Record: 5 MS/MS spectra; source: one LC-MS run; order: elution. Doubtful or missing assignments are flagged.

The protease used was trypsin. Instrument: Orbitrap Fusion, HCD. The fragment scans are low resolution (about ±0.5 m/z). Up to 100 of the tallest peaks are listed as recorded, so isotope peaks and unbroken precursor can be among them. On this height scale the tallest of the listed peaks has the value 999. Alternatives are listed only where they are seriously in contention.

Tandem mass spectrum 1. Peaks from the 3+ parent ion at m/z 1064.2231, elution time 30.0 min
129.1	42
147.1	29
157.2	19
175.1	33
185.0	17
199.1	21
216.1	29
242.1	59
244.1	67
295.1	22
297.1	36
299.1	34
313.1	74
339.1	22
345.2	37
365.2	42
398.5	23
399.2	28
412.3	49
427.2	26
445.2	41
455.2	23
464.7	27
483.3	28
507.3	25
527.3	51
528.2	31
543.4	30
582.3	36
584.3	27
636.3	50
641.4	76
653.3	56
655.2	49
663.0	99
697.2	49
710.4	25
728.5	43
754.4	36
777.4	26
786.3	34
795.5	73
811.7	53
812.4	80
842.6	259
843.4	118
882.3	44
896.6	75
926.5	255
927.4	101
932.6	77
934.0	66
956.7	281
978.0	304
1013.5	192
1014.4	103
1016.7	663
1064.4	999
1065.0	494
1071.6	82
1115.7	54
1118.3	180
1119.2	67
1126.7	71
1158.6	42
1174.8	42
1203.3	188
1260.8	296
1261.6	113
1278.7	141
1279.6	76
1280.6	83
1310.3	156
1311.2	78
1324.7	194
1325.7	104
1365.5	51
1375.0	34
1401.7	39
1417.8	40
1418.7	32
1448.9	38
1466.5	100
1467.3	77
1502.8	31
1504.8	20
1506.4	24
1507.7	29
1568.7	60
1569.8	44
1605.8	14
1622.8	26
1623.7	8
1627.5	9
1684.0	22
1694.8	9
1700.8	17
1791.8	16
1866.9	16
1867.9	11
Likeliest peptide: ASTPSQVN(deam)GITGAKSPAPSNPTLSPSTPAKTPK
Confidence: 95%
PTMs: deamidation on N8
Formula: C137H228N38O49
Backbone bonds with an ion: 16 of 32
Order not fixed by the main ion series: A1-T3, S5-Q6, T11-A17, P18-N20, P21-T22, P25-T27, P28-K30
Labelled peaks: y1-H2O (129.1), y1 (147.1), b3-H2O (242.1), y2 (244.1), b4-H2O (339.1), y3 (345.2), y10++ (507.3), y5-NH3 (527.3), y6 (641.4), b7-H2O (653.3), y13++ (663.0), b8 (786.3), y8-NH3 or y16++ (812.4), y9 (926.5), y9 isotope (927.4), b20++ (934.0), y30+++ (978.0), y10 (1013.5), y10 isotope (1014.4), y23++ (1118.3), y11 (1126.7), y24++ (1174.8), y25++ (1203.3), y26++ (1260.8), y27++ (1310.3), y13 (1324.7), y13 isotope (1325.7), y29++ (1417.8), y30++ (1466.5), b17 (1568.7), b17 isotope (1569.8), y16-NH3 (1605.8), y16 (1622.8), y16 isotope (1623.7), b20 (1866.9), b20 isotope (1867.9)

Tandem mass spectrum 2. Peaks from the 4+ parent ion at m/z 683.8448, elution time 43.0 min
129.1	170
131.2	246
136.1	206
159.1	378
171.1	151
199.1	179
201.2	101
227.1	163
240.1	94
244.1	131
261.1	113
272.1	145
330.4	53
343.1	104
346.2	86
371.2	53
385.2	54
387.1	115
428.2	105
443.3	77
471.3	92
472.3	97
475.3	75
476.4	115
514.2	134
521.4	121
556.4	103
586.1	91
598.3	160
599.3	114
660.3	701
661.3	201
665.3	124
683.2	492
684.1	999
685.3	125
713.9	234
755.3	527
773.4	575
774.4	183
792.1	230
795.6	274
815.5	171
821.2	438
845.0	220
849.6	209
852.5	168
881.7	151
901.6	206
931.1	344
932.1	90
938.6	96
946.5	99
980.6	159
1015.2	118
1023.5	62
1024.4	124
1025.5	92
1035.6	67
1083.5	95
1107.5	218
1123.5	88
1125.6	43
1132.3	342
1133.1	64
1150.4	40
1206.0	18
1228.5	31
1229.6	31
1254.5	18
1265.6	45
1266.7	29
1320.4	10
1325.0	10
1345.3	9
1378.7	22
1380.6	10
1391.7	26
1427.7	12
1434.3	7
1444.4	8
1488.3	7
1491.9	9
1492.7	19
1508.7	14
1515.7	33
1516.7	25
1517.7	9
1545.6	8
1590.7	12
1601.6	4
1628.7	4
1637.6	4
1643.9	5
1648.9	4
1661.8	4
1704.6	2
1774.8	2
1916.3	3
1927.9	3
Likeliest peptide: SALPTPHEIR(cit)NHLDDYVIGQEQAK
Confidence: 65%
Competing matches: SALPTPHEIRN(deam)HLDDYVIGQEQAK, probability 30%
Labelled peaks, taking the likeliest candidate: y1-H2O (129.1), a2 (131.2), Imm-Y (136.1), b2 (159.1), y2-NH3 (201.2), a3 (244.1), b3 (272.1), y3 (346.2), y7++ (387.1), y4 (475.3), y5-NH3 (586.1), y6 (660.3), y6 isotope (661.3), y19+++ (755.3), y7 (773.4), y7 isotope (774.4), b14++ (792.1), y14++ (815.5), y21+++ (821.2), b15++ (849.6), b16++ (931.1), b9 (946.5), b17++ (980.6), y17++ (1015.2), y9 (1035.6), y18++ (1083.5), y19++ (1132.3), y10 (1150.4), y11 (1265.6), y11 isotope (1266.7), y12 (1378.7), y13 (1515.7), y13 isotope (1516.7)

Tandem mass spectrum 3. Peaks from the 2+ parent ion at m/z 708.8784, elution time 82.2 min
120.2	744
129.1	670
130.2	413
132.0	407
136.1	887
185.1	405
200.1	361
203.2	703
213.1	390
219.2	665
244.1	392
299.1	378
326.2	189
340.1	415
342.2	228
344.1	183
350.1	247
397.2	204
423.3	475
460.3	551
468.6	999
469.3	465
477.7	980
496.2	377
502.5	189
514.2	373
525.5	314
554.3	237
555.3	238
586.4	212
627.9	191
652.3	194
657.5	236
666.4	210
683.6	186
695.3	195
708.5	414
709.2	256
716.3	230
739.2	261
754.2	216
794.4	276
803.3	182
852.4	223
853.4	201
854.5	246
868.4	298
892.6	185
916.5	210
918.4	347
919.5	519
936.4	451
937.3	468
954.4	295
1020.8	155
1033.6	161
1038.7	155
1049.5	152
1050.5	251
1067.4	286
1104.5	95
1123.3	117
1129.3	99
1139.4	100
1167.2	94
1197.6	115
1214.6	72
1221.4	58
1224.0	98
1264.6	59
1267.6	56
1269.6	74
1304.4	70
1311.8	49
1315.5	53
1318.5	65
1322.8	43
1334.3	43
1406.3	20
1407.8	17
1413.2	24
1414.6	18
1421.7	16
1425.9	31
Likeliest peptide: QAVTNPQNTLFAI
Confidence: 99%
PTMs: none
Formula: C63H101N17O20
Backbone bonds with an ion: 9 of 12
Order not fixed by the main ion series: Q1-A2, T4-N5, P6-Q7
Labelled peaks: Imm-F (120.2), y1 (132.0), y2-H2O (185.1), b2 (200.1), y2 (203.2), b3 (299.1), y3 (350.1), b5-H2O (496.2), b5 (514.2), b7 (739.2), b8 (853.4), b9-H2O (936.4), b9 (954.4), b10-H2O (1049.5), b10-NH3 (1050.5), b10 (1067.4), b11-NH3 (1197.6), b11 (1214.6), b12-H2O (1267.6)

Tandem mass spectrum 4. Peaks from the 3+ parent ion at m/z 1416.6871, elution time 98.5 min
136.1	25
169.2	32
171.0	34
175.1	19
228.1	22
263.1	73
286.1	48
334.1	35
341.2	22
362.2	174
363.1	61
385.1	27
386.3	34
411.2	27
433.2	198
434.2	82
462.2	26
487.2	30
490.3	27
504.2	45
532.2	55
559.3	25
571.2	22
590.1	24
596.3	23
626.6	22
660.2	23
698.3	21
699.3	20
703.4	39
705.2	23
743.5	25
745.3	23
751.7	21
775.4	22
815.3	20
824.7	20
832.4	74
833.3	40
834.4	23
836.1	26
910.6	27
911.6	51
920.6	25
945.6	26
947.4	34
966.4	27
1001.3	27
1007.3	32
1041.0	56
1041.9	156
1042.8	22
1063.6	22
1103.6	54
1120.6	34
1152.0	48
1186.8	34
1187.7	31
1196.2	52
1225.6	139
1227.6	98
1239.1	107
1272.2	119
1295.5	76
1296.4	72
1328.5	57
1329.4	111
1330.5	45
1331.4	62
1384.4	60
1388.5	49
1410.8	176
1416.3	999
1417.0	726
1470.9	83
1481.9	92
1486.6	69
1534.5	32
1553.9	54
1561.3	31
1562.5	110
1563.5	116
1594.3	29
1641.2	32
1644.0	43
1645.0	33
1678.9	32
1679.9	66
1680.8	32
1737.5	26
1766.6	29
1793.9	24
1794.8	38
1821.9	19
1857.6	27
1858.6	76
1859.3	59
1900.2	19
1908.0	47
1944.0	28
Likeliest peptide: FDVAVGANDAYGQYDEN(deam)LVQRVPKDVFMGVDELQVGMR with an M+2 precursor
Confidence: 45%
Competing matches: FDVAVGANDAYGQYDENLVQRVPKDVFMGVDELQVGMR with an M+3 precursor, probability 20%; FDVAVGAN(deam)DAYGQYDENLVQRVPKDVFMGVDELQVGMR with an M+2 precursor, probability 15%
Labelled peaks, taking the likeliest candidate: Imm-Y (136.1), y1 (175.1), b2 (263.1), a3 (334.1), b3 (362.2), y3 (363.1), b4 (433.2), y4 (462.2), b5 (532.2), b6-H2O (571.2), b7 (660.2), y6 (703.4), y7 (832.4), y7 isotope (833.3), y8 (947.4), y27+++ (1041.9), y10 (1103.6), y20++ (1152.0), y31+++ (1196.2), y33+++ (1239.1), y34+++ (1272.2), y24++ (1388.5), y27++ (1562.5), y28++ (1644.0), y31++ (1793.9)

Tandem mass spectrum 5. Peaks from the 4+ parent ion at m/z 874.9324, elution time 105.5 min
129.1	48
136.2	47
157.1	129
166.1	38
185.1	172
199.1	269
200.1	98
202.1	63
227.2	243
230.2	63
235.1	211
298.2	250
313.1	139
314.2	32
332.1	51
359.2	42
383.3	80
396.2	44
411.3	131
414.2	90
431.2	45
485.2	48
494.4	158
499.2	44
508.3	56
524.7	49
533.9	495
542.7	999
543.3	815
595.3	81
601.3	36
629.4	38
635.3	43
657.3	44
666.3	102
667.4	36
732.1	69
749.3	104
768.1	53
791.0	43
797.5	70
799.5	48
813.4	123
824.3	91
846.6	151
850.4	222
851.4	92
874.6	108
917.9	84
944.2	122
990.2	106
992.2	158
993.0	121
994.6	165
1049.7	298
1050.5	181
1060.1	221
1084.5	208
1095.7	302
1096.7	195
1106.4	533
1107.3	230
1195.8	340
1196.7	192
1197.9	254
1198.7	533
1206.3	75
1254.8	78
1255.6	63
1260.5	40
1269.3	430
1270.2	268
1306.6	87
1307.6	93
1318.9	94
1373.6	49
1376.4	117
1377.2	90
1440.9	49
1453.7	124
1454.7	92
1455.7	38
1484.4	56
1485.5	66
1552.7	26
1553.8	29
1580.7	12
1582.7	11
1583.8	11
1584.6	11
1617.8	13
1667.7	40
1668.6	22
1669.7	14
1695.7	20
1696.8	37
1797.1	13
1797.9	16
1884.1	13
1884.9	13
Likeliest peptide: LAQTNSEDVFSLAMTAFAREIDPHTNYLSPR with an M+2 precursor
Confidence: 95%
Competing matches: LAQTN(deam)SEDVFSLAMTAFAREIDPHTNYLSPR with an M+1 precursor, probability 5%
PTMs: none
Formula: C153H236N42O50S
Backbone bonds with an ion: 20 of 30
Order not fixed by the main ion series: L1-A2, S11-L12, A16-A18, R19-D22, Y27-L28, S29-R31
Labelled peaks, taking the likeliest candidate: Imm-Y (136.2), a2 or y1-H2O (157.1), b2 (185.1), b3 (313.1), y3 (359.2), b4-H2O (396.2), b4 (414.2), y8++ (494.4), y9++ (542.7), y5 (635.3), y6 (749.3), y21+++ (797.5), y13++ (799.5), y22+++ (846.6), y7 (850.4), y7 isotope (851.4), y24+++ (917.9), y16++ (944.2), y26+++ (990.2), y17++ (994.6), y18++ (1060.1), y9 (1084.5), y19++ (1095.7), y21++ (1195.8), b22++ (1206.3), b23++ (1254.8), y22++ (1269.3), y23++ (1318.9), b25++ (1373.6), y24++ (1376.4), y25++ (1440.9), y26++ (1484.4)